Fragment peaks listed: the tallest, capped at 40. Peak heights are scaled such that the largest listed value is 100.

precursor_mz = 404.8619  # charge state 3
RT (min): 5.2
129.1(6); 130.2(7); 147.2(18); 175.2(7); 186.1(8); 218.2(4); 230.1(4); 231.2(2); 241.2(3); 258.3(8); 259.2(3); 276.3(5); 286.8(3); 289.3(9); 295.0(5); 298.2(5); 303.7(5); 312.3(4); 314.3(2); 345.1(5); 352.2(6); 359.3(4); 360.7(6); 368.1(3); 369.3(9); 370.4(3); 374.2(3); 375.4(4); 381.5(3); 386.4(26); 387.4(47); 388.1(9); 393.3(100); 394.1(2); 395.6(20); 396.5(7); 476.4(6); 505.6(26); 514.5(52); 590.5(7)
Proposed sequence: GQSHNVNTNNK
Estimated probability: 95%
Lower-ranked matches: none
Mass error: -0.4 ppm | Bonds covered: 5 of 10 | Order not fixed by the main ion series: G1-Q2, S3-V6
Marked peaks:
m/z 147.2: y1
m/z 186.1: b2
m/z 312.3: b6++
m/z 369.3: b7++
m/z 375.4: y3
m/z 393.3: y7-H2O++ or b4-NH3
m/z 476.4: y4
m/z 505.6: y9-H2O++ or y9-NH3++
m/z 514.5: y9++
m/z 590.5: y5

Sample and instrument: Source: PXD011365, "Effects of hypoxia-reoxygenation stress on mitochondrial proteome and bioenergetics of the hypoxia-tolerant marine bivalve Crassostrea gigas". Sample species: Magallana gigas. Sample conditions: material: gill mitochondria. Proteolysis was carried out with trypsin. The spectra were recorded with CID fragmentation. The fragment scans are low resolution (about ±0.5 m/z).